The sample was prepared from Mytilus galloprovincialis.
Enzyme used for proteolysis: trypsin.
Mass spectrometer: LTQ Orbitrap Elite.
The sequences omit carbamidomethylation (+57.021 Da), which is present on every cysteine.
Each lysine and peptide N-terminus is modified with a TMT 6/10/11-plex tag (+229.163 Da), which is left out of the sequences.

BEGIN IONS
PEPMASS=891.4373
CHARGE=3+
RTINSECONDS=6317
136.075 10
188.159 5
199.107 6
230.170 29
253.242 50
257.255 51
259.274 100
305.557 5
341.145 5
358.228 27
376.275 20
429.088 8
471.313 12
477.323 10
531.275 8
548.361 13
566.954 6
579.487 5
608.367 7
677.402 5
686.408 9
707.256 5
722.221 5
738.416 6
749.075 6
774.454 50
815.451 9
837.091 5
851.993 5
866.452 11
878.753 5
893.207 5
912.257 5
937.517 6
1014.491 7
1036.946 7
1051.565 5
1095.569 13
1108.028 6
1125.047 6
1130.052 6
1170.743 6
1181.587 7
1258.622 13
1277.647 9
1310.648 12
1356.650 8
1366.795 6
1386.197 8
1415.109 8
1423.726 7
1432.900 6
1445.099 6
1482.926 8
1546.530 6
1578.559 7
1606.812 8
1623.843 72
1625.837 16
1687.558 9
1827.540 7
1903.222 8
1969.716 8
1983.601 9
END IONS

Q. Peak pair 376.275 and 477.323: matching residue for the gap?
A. The separation is 101.048, consistent with threonine (T) at residue mass 101.048.

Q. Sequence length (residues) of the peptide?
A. Residues: 19.

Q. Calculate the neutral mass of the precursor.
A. 2671.290 Da, calculated as (m/z − 1.00728) × 3.

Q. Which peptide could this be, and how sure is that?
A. WDNRTEYNSPEGGYPEATK (secure, 99%)

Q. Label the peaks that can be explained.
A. 376.275: y1, 477.323: y2, 548.361: y3, 677.402: y4, 774.454: y5, 937.517: y6, 1051.565: y8, 1277.647: y10, 1014.491: y16++, 531.275: b2, 136.075: Y immonium, 230.170: cleaved tag

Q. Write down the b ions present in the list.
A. b2.

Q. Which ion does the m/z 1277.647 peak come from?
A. The peak at m/z 1277.647 is y10: the last 10 residues (PEGGYPEATK), charge 1+.

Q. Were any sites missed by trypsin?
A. 1: after R4.

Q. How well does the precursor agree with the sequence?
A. By calculation the m/z is 891.4379, which means an error of -0.7 ppm.